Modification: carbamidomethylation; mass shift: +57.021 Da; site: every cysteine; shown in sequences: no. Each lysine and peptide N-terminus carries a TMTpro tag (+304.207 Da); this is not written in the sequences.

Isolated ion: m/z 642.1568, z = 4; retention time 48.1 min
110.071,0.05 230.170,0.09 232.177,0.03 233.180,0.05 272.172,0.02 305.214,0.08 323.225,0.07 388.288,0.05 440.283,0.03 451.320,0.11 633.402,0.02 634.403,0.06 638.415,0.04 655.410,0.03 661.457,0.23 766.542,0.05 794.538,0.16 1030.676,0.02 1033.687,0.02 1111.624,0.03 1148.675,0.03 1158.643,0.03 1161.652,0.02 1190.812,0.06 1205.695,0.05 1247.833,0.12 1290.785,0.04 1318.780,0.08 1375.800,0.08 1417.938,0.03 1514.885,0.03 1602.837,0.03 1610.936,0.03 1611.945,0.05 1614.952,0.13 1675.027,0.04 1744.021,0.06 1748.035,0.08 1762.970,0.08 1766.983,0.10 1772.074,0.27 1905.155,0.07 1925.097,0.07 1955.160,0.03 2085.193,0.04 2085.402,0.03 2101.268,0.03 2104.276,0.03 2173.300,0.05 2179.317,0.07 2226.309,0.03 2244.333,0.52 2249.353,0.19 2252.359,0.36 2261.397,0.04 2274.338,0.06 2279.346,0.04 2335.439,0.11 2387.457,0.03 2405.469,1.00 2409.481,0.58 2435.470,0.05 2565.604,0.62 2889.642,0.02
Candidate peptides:
1. GKPPCGLGPKPLK (0.99)
Modified residues: only the fixed ones
Elemental formula: C93[13C]28H205N21[15N]8O27S
Explained intensity: 31%
Bonds covered: 8 of 12
Measured neutral mass: 2564.598 Da
Residues the ladder does not order: G1-K2, P4-C5, P9-K10, P11-L12
Fragment annotation: tag ion = 305.214 | y1 = 451.320 | y3 = 661.457 | a2 = 766.542 | b2 = 794.538 | b5 = 1148.675 | y5 = 1190.812 | b6 = 1205.695 | y6 = 1247.833 | a7 = 1290.785 | b7 = 1318.780 | b8 = 1375.800 | y8 = 1417.938 | y10 = 1675.027 | y11 = 1772.074 | b10 = 1905.155 | p = 2565.604

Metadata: The biological source of the sample is Rattus norvegicus. Sample details: material: hippocampus; time: aged (70 weeks old at start); tmt mix: ethanol gavage and water gavage rats; fraction: 1. Cleaved with trypsin. Tandem mass spectra were obtained on Q Exactive HF.